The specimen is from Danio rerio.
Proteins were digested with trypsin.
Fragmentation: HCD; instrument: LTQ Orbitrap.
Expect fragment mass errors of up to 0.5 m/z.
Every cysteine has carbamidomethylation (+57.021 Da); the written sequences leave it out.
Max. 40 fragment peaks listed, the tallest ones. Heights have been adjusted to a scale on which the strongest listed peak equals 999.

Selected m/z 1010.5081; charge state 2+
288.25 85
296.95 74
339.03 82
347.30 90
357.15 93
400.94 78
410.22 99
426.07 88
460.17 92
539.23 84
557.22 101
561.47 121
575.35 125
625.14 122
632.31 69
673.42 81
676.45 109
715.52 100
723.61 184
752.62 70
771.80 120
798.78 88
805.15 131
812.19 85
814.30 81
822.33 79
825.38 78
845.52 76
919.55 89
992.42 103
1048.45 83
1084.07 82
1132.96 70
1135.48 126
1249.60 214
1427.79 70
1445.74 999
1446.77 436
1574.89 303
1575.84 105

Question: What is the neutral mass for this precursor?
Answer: With 1.00728 as the proton mass, (m/z − 1.00728) × 2 = 2019.002 Da.

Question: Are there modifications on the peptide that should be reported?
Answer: No, nothing to report.

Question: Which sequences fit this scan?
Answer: SSISAEPVNSESEAATLSLK
Posterior probability: 99%
Alternative assignments: none in contention

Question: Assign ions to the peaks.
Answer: y3 at 347.30, y5 at 561.47, y6 at 632.31, y9 at 919.55, y12 at 1249.60, y14 at 1445.74, y14++ at 723.61, y15 at 1574.89, b3 at 288.25, b6 at 575.35, y14-H2O at 1427.79, b4-H2O at 357.15, b6-H2O at 557.22, y14 isotope at 1446.77, y15 isotope at 1575.84

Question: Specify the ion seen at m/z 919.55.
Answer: The m/z 919.55 peak is y9, meaning the last 9 residues (SEAATLSLK), charge 1+.

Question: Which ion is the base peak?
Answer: Peak m/z 1445.74 -> y14: the last 14 residues (PVNSESEAATLSLK), charge 1+.